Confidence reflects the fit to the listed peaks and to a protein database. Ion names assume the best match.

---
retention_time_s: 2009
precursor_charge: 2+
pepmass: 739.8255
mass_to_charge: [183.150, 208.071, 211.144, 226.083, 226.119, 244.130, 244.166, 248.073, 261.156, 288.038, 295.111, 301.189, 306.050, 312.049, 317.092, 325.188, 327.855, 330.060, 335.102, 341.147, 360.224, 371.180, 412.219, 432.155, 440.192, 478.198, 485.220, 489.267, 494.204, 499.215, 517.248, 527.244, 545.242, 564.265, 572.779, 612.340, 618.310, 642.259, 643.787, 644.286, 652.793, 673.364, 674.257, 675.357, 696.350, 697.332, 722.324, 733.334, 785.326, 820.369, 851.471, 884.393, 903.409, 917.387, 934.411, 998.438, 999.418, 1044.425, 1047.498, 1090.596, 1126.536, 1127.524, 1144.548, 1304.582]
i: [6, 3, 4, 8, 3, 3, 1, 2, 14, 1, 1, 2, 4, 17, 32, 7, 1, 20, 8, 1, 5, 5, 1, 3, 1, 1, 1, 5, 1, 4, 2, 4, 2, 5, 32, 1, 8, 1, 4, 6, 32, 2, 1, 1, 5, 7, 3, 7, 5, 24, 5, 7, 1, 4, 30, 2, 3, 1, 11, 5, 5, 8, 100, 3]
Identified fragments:
- internal PL-CO, 183.150
- internal PL, 211.144
- y2-NH3, 244.130
- y2, 261.156
- b3-H2O, 317.092
- internal PLN, 325.188
- b3, 335.102
- y3, 360.224
- internal PLNS, 412.219
- b4, 432.155
- internal C(+57.02)PLN, 485.220
- y4, 489.267
- internal PLNSD, 527.244
- b5, 545.242
- y10-NH3^2, 564.265
- y10^2, 572.779
- y5, 618.310
- b6-NH3, 642.259
- y11-H2O^2, 643.787
- y11-NH3^2, 644.286
- y11^2, 652.793
- y6, 733.334
- y7, 820.369
- y8-NH3, 917.387
- y8, 934.411
- y9, 1047.498
- y10-H2O, 1126.536
- y10-NH3, 1127.524
- y10, 1144.548
- y11, 1304.582
Possible peptides:
#1 SSC(+57.02)PLNSDEEVNK: 0.99
Modified residues: carbamidomethylation on C3
Theoretical neutral mass: 1477.6355 Da
Precursor mass error: +0.6 ppm
Share of listed intensity explained: 74%
Bond coverage: 10 of 12
Organism: Homo sapiens
Order taken from the database: N12-K13

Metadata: Taxonomy: Homo sapiens. Conditions of this sample: run type: fraction series; material: cell lysate tryptic digest; method: 2D SCX-RP UHPLC-MS/MS, short gradients; fraction: SCX flow-through. MS/MS fragmentation: HCD.